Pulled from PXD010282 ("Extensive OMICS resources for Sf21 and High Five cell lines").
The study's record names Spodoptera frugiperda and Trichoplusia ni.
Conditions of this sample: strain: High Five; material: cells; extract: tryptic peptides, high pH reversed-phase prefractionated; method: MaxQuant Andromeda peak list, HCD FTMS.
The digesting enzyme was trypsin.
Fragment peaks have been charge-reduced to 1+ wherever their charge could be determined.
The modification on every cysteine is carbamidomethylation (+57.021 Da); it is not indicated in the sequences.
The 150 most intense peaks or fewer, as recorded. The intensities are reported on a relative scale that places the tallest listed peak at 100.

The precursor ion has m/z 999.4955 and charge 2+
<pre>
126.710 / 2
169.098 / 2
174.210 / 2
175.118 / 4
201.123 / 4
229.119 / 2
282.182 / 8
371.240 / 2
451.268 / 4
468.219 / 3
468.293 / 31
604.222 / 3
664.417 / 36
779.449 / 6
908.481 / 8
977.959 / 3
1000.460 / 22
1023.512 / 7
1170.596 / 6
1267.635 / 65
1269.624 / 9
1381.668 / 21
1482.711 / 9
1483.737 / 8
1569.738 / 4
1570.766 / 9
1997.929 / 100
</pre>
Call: LSVESTNPFDEDPVPPVR (99%)
Modified residues: none; Molecular formula: C88H136N22O31; Theoretical neutral mass: 1996.9742 Da; Error: +1.1 ppm; Bonds covered: 13 of 17; Organism: Trichoplusia ni; Residues the ladder does not order: L1-S2, V3-E4, P13-V14, P16-V17
Marked peaks:
1267.635: y11
664.417: y6
468.293: y4
1381.668: y12
1482.711: y13
282.182: b3-H2O
908.481: y8
1023.512: y9
779.449: y7
1170.596: y10
1569.738: y14
451.268: y4-NH3
201.123: b2
175.118: y1
604.222: internal-PFDED
371.240: y3
229.119: internal-VE